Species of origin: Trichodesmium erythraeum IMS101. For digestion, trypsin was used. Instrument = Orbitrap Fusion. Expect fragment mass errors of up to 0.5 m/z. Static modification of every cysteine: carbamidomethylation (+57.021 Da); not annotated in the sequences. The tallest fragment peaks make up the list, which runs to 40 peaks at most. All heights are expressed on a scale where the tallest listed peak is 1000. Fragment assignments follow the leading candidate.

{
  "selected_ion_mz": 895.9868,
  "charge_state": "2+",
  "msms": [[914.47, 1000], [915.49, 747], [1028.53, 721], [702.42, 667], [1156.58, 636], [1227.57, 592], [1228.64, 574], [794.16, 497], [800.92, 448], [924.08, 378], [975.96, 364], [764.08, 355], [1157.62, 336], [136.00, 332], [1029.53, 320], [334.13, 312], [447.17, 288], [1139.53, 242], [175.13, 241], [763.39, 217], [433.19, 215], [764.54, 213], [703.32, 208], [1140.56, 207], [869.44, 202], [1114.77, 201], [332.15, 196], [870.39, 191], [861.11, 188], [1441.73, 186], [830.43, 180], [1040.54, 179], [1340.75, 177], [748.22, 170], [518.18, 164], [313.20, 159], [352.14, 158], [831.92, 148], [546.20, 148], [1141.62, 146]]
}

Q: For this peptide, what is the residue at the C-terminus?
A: Residue: arginine (R).

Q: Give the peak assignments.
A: 175.13 -> y1, 702.42 -> y6, 914.47 -> y8, 1028.53 -> y9, 1156.58 -> y10, 1227.57 -> y11, 1340.75 -> y12, 1441.73 -> y13, 763.39 -> b7, 1139.53 -> y10-NH3, 332.15 -> b3-H2O, 433.19 -> b4-H2O, 546.20 -> b5-H2O, 136.00 -> imm(Y), 703.32 -> y6 M+1, 915.49 -> y8 M+1, 1029.53 -> y9 M+1, 1140.56 -> y10-NH3 M+1, 1157.62 -> y10 M+1, 1228.64 -> y11 M+1

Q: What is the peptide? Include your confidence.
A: VSYTLAQNPDTIITVR [0.99]

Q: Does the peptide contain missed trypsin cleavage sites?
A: None were missed.

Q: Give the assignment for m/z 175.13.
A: m/z 175.13 corresponds to y1, i.e. the last residue (R), charge 1+.